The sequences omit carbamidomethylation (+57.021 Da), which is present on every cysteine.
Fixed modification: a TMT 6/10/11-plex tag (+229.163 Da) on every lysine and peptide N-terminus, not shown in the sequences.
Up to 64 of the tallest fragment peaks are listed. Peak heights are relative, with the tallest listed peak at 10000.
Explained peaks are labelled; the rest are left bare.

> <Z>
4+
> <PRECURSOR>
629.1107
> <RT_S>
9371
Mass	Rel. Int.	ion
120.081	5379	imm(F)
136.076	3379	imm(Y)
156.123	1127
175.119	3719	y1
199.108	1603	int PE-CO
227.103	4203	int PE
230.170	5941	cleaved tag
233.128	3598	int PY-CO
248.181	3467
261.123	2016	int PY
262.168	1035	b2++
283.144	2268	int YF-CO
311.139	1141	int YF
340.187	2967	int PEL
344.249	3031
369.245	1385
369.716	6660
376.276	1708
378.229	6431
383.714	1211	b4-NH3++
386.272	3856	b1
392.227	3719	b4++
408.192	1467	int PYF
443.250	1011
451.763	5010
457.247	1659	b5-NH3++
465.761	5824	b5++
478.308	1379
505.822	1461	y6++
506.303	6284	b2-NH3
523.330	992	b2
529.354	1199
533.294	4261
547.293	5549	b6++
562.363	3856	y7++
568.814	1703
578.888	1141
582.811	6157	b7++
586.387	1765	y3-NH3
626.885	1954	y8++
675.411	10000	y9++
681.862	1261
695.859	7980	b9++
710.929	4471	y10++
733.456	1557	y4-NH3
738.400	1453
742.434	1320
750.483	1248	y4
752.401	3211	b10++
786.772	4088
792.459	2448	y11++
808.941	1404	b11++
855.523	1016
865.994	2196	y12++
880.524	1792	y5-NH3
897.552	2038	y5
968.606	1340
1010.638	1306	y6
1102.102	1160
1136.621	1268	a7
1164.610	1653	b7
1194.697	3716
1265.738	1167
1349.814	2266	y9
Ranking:
#1 RHPYFYAPELLFFAKR (99%)
Modifications: only the fixed ones; Calculated mass: 2512.4149 Da; Precursor error: -0.5 ppm; Backbone bonds with an ion: 12 of 15; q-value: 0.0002; Protein match: Albumin (ALB, P02768); Location: 169-184; Species: Homo sapiens

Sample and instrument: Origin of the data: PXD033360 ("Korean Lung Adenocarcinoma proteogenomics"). The sample was taken from Homo sapiens. Experimental condition: material: lung tissue; clinical group: never-smoker lung adenocarcinoma without EGFR or ALK alteration; extract: tryptic peptides, high-pH reversed-phase fraction, global proteome; fraction: 13. Digestion protease: trypsin. Fragmentation was carried out by HCD, with Q Exactive as the instrument.